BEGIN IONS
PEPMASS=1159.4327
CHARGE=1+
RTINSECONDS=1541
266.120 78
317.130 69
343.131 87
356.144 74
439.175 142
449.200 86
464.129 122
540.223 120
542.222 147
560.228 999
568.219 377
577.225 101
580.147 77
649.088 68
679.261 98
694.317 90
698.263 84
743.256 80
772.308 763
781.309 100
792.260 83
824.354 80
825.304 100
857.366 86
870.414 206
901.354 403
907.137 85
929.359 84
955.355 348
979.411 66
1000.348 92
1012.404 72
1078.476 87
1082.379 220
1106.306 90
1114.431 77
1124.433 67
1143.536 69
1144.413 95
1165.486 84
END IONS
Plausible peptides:
  EEEPDPEEW, firm, 99%
Molecular formula: C50H66N10O22
Monoisotopic mass: 1158.4353 Da
Mass error: -8.5 ppm
Backbone bonds with an ion: 4 of 8
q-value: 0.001
Organism: Homo sapiens
Precursor neutral mass: 1158.425 Da
Order taken from the database: P4-D5, P6-E8
Peak assignments: 560.228 (y4), 772.308 (y6), 901.354 (y7), 568.219 (int(PDPEE)), 955.355 (b8), 542.222 (y4-H2O), 679.261 (b6-H2O), 356.144 (int(EEP)), 1012.404 (y8-H2O)

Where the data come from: Material from Homo sapiens was analysed. No digest: the peptides were measured without adding a protease. Instrument: Bruker Daltonics timsTOF series.